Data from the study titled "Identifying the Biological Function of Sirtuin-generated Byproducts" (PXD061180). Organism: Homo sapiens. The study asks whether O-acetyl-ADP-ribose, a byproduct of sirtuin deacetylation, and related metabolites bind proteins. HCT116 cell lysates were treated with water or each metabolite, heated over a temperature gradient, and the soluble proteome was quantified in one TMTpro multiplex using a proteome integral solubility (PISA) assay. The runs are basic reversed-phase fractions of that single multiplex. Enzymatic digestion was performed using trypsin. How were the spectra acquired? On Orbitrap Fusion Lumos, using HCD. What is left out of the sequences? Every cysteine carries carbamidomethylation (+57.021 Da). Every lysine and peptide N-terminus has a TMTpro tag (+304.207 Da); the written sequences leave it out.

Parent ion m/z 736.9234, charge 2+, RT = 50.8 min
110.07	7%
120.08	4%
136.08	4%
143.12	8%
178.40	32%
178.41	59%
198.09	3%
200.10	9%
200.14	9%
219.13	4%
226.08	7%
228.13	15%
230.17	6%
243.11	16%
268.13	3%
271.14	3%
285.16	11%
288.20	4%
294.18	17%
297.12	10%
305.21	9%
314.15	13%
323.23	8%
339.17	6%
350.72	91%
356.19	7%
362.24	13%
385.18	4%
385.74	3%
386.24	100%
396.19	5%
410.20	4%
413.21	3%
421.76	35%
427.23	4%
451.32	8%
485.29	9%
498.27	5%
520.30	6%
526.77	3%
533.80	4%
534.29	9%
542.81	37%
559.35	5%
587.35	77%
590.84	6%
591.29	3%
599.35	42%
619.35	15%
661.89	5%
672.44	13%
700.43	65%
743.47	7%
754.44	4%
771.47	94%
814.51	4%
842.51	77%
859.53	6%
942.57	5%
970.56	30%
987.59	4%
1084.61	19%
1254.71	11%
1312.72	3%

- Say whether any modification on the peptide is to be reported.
  No reportable modification.

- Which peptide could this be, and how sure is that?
  GPQLAAQNLGIS (confidence 0.99)

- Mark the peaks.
  219.13: y2 | 271.14: int AAQ | 285.16: int NLG | 305.21: cleaved tag | 314.15: int AQN | 356.19: int QNL | 362.24: b1 | 385.18: int AAQN | 413.21: int QNLG | 427.23: int AQNL | 559.35: a3 | 587.35: b3 | 672.44: a4 | 700.43: b4 | 743.47: a5 | 754.44: b5-NH3 | 771.47: b5 | 814.51: a6 | 842.51: b6 | 942.57: a7 | 970.56: b7 | 1084.61: b8 | 1254.71: b10